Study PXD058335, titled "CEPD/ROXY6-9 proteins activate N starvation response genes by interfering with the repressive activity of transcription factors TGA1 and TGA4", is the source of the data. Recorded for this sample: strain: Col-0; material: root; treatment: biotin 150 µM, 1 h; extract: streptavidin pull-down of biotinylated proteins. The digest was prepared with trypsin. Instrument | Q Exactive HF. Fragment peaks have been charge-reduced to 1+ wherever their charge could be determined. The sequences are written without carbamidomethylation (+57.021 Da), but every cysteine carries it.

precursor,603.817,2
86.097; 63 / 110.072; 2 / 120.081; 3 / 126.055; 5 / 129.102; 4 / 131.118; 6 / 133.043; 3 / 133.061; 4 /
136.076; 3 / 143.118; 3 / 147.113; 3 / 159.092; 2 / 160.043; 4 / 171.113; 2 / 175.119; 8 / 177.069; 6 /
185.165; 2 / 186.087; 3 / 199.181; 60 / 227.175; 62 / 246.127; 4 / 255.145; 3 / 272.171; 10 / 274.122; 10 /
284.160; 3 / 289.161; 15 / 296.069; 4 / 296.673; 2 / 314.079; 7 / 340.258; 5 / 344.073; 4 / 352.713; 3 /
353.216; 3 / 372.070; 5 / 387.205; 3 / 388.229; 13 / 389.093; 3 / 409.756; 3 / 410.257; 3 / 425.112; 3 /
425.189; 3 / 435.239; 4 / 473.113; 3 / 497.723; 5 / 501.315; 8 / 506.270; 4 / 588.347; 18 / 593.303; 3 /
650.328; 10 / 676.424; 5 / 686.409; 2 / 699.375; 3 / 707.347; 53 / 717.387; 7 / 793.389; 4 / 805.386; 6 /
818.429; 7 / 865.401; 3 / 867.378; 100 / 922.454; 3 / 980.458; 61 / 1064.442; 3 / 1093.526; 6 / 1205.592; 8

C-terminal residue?
R = arginine.

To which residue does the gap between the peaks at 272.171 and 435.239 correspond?
Measured gap 163.068 versus residue mass 163.063: a match to tyrosine (Y).

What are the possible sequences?
LLICGGSAYPR (99%)

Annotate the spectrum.
* 86.10 = immonium L/I
* 133.04 = immonium C(cam)
* 136.08 = immonium Y
* 175.12 = y1
* 199.18 = a2
* 227.18 = b2
* 246.13 = internal-IC-CO
* 255.15 = y2-NH3
* 272.17 = y2
* 274.12 = internal-IC
* 340.26 = b3
* 387.21 = internal-LIC
* 425.19 = y8-H2O^2+
* 435.24 = y3
* 506.27 = y4
* 593.30 = y5
* 650.33 = y6
* 707.35 = y7
* 867.38 = y8
* 980.46 = y9

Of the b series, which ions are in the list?
b2 and b3.

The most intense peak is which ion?
Identity of m/z 867.378: y8 - the last 8 residues (CGGSAYPR), charge 1+.

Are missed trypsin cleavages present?
No site was missed.

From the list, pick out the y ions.
y1, y2, y3, y4, y5, y6, y7, y8 and y9.